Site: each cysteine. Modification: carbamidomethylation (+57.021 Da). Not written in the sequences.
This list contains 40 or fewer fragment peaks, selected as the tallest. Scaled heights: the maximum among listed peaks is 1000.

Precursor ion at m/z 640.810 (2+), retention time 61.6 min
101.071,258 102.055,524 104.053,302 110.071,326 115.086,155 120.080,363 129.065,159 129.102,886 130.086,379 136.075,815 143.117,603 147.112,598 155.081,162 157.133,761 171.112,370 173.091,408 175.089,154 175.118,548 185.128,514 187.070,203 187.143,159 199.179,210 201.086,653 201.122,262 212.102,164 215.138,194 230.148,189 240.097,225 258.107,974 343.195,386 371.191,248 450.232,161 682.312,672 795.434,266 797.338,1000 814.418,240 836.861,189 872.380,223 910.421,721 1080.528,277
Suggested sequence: AEGLIDGYTGER
Probability: 99%
Explained intensity: 54%; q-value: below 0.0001; From protein: A-kinase anchoring protein 9 (AKAP9, A0A671VW75); Protein positions: 1027-1038; Residues whose order the peaks leave open: A1-E2, G7-E11
Interpreted peaks: 175.12 = y1 +R, 682.31 = y6, 797.34 = y7 +D, 910.42 = y8 +I, 1080.53 = y10 +GL, 201.09 = b2 +AE, 258.11 = b3 +G, 371.19 = b4 +L, 240.10 = b3-18, 173.09 = a2, 343.20 = a4, 143.12 = internal GL-28, 171.11 = internal GL, 187.07 = internal EG, 102.06 = imm(E), 136.08 = imm(Y)

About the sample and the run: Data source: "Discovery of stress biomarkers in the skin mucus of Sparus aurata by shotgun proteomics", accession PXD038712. Species sampled: Sparus aurata. Recorded for this sample: material: skin mucus; treatment: hypoxia. Enzyme used for proteolysis: trypsin. The instrument used was Q Exactive.